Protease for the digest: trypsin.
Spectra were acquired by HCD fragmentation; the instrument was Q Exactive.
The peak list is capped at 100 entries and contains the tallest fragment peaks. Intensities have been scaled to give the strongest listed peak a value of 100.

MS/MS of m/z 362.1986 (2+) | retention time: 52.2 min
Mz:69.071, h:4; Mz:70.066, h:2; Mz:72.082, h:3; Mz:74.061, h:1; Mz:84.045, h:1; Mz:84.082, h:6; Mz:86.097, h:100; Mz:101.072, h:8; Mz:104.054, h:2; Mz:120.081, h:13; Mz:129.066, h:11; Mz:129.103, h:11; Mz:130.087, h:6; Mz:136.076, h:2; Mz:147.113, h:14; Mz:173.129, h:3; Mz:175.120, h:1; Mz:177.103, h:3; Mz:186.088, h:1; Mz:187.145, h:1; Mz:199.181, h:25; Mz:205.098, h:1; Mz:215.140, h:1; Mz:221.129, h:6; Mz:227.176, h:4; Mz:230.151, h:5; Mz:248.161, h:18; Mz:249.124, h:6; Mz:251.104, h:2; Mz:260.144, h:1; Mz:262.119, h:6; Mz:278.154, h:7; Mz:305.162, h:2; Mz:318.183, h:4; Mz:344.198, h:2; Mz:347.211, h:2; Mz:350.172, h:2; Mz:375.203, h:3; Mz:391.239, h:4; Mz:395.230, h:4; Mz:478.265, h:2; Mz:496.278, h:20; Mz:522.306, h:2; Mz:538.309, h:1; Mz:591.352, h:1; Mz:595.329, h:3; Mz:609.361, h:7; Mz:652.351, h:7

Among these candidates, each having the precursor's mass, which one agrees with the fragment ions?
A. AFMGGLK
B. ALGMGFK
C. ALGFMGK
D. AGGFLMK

It's D: AGGFLMK. The counts of b and y ions that match are 2 for A, 2 for B, 2 for C and 8 for D.

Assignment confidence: 0.99
Ions assigned:
86.097 → imm. L/I
147.113 → y1
120.081 → imm. F
129.103 → y1-H2O
129.066 → b2
101.072 → a2
278.154 → y2
652.351 → y6
84.082 → imm. K-NH3
262.119 → int. GGF
130.087 → y1-NH3
318.183 → int. GFL
391.239 → y3
595.329 → y5
177.103 → int. GF-CO
375.203 → int. GGFL
104.054 → imm. M
205.098 → int. GF
538.309 → y4
186.088 → b3
260.144 → y2-H2O